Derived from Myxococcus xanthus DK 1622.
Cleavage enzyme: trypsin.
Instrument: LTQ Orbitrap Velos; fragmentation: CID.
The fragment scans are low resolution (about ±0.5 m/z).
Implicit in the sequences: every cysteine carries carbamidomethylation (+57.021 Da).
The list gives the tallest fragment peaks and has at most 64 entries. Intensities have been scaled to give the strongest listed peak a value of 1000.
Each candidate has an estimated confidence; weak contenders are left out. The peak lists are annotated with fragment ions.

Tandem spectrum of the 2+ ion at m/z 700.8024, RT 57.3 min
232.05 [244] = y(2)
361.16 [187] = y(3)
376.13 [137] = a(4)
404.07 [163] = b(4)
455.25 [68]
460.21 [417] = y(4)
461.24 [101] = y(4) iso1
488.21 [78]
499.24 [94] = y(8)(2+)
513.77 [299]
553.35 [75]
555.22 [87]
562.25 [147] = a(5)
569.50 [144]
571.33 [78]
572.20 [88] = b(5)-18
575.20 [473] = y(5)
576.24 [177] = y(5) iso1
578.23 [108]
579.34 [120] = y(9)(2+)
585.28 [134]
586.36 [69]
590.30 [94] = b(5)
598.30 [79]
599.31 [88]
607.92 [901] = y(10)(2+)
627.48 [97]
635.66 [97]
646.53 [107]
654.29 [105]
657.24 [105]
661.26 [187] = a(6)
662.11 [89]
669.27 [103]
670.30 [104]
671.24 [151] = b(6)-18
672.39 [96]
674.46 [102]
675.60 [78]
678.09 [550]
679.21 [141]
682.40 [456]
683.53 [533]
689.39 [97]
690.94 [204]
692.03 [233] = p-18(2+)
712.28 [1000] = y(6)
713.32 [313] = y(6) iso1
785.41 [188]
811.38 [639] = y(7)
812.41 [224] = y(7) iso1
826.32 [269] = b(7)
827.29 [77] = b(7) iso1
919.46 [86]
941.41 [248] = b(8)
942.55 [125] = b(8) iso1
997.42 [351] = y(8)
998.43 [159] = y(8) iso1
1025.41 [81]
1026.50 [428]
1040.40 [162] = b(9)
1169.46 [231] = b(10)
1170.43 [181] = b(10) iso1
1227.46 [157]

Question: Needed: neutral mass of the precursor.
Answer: M = (m/z − 1.00728) × 2 = 1399.590 Da.

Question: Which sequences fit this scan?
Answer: GEGCWVHDVEGR, 0.99

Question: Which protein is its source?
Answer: ornithine aminotransferase (rocD, Q1CVT9), residues 37 to 48.

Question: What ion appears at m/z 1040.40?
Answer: m/z 1040.40, ion b(9), the first 9 residues (GEGCWVHDV), charge 1+.